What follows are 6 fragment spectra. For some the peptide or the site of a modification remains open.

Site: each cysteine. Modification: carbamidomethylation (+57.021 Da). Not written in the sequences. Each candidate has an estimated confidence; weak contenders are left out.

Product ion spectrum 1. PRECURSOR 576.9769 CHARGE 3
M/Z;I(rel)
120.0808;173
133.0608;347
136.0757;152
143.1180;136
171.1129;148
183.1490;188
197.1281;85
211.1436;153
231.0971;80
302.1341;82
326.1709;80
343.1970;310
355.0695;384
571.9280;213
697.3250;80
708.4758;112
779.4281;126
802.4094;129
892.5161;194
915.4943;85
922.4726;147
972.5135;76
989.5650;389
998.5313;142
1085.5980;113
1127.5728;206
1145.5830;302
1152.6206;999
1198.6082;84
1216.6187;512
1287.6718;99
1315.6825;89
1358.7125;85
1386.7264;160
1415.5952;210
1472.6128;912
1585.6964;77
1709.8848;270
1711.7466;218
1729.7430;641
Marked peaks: 133.0608 is y1, 343.1970 is y3, 171.1129 is b2, 972.5135 is b9, 1085.5980 is b10, 1315.6825 is b12, 1386.7264 is b13, 326.1709 is y3-NH3, 143.1180 is a2
Suggested sequence: VAPEEHPVLLTEAPLN
Estimated confidence: 90%

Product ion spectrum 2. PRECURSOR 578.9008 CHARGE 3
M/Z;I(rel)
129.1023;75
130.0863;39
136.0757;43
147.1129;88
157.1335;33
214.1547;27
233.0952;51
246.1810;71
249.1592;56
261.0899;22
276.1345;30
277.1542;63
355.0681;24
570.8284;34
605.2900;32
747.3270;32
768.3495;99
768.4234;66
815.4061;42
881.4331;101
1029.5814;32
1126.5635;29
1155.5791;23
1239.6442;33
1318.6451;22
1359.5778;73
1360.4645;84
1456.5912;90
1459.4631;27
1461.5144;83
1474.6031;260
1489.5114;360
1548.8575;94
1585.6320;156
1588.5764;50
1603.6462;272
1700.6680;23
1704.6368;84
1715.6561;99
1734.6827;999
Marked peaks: 147.1129 is y1, 246.1810 is y2, 1359.5778 is y12, 1474.6031 is y13, 1603.6462 is y14, 261.0899 is b2, 1360.4645 is b12, 1489.5114 is b13, 1588.5764 is b14, 129.1023 is y1-H2O, 130.0863 is y1-NH3, 1456.5912 is y13-H2O, 1585.6320 is y14-H2O, 233.0952 is a2, 1461.5144 is a13, 1734.6827 is p
Suggested sequence: MEDSVGCLETAEEVK with a calcium ion in place of two protons (+37.947 Da) (unlocalised)
Estimated confidence: 40%

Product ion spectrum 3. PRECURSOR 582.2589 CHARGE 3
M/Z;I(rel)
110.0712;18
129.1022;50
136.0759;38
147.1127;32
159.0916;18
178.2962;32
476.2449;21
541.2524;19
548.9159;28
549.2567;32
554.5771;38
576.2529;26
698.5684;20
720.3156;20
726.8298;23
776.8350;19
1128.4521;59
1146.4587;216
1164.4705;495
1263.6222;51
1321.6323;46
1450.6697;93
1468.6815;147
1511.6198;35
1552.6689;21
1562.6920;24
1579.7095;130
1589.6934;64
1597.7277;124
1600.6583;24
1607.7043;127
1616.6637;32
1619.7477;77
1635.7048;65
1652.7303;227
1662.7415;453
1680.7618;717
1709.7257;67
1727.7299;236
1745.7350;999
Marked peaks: 147.1127 is y1, 476.2449 is y4, 549.2567 is y9²⁺, 1468.6815 is y12, 1597.7277 is y13, 1511.6198 is b12, 129.1022 is y1-H2O, 1321.6323 is y11-H2O, 1450.6697 is y12-H2O, 1579.7095 is y13-H2O, 576.2529 is p-H2O³⁺
Suggested sequence: M[Oxidation]EEEILLLEDQNSK + a calcium ion in place of two protons (+37.947 Da) (site open)
Estimated confidence: 40%

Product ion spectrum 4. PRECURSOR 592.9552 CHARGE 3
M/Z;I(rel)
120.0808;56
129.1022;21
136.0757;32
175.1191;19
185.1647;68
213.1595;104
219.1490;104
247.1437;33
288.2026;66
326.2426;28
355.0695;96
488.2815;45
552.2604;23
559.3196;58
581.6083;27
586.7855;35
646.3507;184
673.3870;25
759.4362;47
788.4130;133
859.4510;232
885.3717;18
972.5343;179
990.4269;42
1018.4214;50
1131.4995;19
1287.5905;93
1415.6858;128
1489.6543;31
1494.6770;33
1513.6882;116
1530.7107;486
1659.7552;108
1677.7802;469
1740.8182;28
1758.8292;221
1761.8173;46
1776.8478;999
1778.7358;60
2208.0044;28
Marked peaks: 175.1191 is y1, 288.2026 is y2, 488.2815 is y4, 559.3196 is y5, 646.3507 is y6, 759.4362 is y7, 1287.5905 is y12, 1415.6858 is y13, 1530.7107 is y14, 1677.7802 is y15, 247.1437 is b2, 1018.4214 is b9, 1131.4995 is b10, 1489.6543 is b14, 1513.6882 is y14-NH3, 219.1490 is a2, 990.4269 is a9, 1776.8478 is p, 120.0808 is imm(F), 136.0757 is imm(Y)
Suggested sequence: VFDKDGNGYISAAELR with a sodium ion in place of a proton (+21.982 Da) (unlocalised)
Estimated confidence: 90%

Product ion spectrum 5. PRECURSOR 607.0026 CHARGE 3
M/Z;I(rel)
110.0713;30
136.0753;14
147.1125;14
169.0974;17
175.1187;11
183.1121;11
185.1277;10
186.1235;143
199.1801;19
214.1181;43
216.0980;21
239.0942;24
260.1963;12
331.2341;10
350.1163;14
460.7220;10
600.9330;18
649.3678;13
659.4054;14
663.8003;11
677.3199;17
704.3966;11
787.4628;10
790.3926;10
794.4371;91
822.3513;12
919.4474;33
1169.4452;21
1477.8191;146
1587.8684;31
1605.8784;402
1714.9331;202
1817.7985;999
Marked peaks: 147.1125 is y1, 260.1963 is y2, 331.2341 is y3, 659.4054 is y6, 787.4628 is y7, 1477.8191 is y13, 1605.8784 is y14, 214.1181 is b2, 677.3199 is b6, 919.4474 is b8, 1587.8684 is y14-H2O, 794.4371 is y14-H2O²⁺, 186.1235 is a2
Suggested sequence: NVQALEIELQSQLALK with a sodium ion in place of a proton (+21.982 Da); the site is not settled
Estimated confidence: 90%

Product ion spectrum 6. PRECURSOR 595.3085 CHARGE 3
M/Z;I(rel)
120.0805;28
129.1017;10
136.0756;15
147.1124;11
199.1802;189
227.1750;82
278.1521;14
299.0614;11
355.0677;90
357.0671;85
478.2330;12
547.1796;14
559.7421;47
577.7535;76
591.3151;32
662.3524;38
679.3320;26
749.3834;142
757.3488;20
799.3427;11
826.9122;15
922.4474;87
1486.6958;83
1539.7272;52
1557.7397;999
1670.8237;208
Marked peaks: 147.1124 is y1, 278.1521 is y2, 478.2330 is y4, 591.3151 is y5, 662.3524 is y6, 749.3834 is y7, 1486.6958 is y14, 1557.7397 is y15, 1670.8237 is y16, 227.1750 is b2, 679.3320 is b6, 922.4474 is b9, 129.1017 is y1-H2O, 1539.7272 is y15-H2O, 826.9122 is y16-H2O²⁺, 199.1802 is a2
Suggested sequence: LLAEETAATISAIEAMK, carrying a sodium ion in place of a proton (+21.982 Da) at an undetermined site
Estimated confidence: 90%

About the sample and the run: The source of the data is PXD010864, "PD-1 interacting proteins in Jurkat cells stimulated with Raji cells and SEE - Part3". The specimen is from Homo sapiens. Proteolysis was carried out with trypsin. The data come from Orbitrap Fusion Lumos. Note that fragments of known charge are reported as if singly charged.